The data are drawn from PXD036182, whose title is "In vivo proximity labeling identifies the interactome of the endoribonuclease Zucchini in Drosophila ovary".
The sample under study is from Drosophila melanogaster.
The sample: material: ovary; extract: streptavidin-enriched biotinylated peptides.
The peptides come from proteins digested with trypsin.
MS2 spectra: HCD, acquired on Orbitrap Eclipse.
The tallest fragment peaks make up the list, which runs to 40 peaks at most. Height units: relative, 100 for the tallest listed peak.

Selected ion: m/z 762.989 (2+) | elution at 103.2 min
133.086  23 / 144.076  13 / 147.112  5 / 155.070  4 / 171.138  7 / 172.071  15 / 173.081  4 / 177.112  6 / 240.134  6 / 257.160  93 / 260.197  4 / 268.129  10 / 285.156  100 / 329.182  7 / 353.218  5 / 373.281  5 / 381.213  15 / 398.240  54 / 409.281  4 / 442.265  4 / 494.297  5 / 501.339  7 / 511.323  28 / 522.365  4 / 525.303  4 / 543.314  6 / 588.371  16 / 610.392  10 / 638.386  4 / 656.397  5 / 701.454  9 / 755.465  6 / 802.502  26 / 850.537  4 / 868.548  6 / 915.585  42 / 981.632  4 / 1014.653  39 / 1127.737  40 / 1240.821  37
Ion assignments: 147.112 = y1 | 260.197 = y2 | 373.281 = y3 | 501.339 = y4 | 588.371 = y5 | 701.454 = y6 | 802.502 = y7 | 915.585 = y8 | 1014.653 = y9 | 1127.737 = y10 | 1240.821 = y11 | 172.071 = b1 | 285.156 = b2 | 398.240 = b3 | 511.323 = b4 | 610.392 = b5 | 268.129 = b2-NH3 | 381.213 = b3-NH3 | 494.297 = b4-NH3 | 144.076 = a1 | 257.160 = a2 | 329.182 = internal LSQ | 442.265 = internal LSQL
Leading candidate: [+57.0215]-NLLLVITLSQLIK (confidence 70%)
Precursor neutral mass: 1523.963 Da